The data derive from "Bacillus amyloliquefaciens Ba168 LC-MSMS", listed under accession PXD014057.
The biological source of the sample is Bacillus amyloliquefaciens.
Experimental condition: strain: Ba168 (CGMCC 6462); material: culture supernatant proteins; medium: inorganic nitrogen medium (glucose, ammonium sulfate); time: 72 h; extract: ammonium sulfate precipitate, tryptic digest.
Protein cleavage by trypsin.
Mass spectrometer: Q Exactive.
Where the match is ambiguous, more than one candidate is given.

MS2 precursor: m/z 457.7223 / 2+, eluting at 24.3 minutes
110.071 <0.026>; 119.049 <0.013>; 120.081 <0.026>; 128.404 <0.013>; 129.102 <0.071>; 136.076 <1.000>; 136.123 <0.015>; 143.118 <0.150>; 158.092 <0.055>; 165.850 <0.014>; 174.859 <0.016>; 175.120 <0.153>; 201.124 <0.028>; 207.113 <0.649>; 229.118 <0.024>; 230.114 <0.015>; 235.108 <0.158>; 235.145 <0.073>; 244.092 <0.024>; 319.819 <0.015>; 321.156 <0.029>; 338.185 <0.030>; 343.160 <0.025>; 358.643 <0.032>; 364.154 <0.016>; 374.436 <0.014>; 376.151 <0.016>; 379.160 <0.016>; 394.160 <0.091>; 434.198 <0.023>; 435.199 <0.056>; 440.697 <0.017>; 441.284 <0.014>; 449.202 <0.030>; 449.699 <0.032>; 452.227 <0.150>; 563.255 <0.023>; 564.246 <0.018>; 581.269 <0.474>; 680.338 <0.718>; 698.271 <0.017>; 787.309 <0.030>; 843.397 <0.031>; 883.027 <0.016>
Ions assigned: 175.120 is y1 +R, 338.185 is y2 +Y, 452.227 is y3 +N, 581.269 is y4 +E, 680.338 is y5 +V, 843.397 is y6 +Y, 235.108 is b2 +AY, 158.092 is y1-NH3, 321.156 is y2-NH3, 435.199 is y3-NH3, 563.255 is y4-H2O, 564.246 is y4-NH3, 207.113 is a2, 201.124 is internal VE-CO, 229.118 is internal VE, 244.092 is internal EN, 343.160 is internal VEN, 136.076 is imm(Y)
Proposed peptide: AYVENYR (prob. 0.99)
PTMs: none | Molecular formula: C41H59N11O13 | Calculated monoisotopic mass: 913.4294 Da | Intensity explained: 82% | Bond coverage: 6 of 6 | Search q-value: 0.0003 | Precursor neutral mass: 913.430 Da | Order not shown by the fragments: none